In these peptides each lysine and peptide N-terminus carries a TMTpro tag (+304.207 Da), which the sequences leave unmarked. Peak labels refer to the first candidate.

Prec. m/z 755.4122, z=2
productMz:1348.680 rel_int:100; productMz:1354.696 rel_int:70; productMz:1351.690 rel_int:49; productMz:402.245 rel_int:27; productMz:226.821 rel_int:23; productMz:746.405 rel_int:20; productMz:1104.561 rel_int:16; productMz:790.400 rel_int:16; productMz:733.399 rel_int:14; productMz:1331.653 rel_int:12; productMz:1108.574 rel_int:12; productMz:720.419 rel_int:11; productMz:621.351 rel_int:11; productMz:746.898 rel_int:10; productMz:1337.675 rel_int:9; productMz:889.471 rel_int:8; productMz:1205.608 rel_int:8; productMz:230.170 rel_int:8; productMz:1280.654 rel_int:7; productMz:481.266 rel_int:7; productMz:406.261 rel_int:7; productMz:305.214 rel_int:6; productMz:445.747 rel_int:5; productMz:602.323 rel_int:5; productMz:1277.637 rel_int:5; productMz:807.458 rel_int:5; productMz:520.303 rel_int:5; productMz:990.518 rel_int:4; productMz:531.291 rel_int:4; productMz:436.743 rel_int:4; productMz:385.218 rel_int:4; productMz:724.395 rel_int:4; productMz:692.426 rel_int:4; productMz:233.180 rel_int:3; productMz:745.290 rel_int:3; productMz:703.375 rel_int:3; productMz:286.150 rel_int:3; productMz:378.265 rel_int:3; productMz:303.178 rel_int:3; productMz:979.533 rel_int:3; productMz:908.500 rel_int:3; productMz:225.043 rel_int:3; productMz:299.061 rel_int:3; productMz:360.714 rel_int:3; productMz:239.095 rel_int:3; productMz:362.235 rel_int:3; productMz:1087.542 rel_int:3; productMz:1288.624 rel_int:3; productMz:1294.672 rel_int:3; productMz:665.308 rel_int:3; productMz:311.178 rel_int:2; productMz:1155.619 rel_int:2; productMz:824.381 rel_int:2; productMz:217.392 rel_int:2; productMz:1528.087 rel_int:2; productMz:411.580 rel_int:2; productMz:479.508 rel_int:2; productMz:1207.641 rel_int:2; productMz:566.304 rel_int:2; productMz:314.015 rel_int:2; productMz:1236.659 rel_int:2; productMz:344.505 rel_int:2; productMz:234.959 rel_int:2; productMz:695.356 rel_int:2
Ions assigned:
- y3+, 303.18
- y4+, 402.25
- y5+, 531.29
- y6+, 602.32
- y7+, 703.38
- y8+, 790.40
- y9+, 889.47
- y10+, 990.52
- y11+, 1104.56
- b1+, 406.26
- b2+, 520.30
- b3+, 621.35
- b4+, 720.42
- b5+, 807.46
- b6+, 908.50
- b7+, 979.53
- b8+, 1108.57
- b9+, 1207.64
- y3-NH3+, 286.15
- y4-NH3+, 385.22
- y11-NH3+, 1087.54
- a1+, 378.27
- a4+, 692.43
- precursor-H2O++, 746.41
- precursor-NH3++, 746.90
- cleaved tag, 305.21
Top candidate: TNTVSTAEVGAR
ID confidence: 0.99
Modifications: only the fixed ones | Calculated monoisotopic mass: 1508.8119 Da | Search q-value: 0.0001 | Neutral mass: 1508.810 Da

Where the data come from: The digest was prepared with trypsin. Which instrument? Orbitrap Fusion Lumos.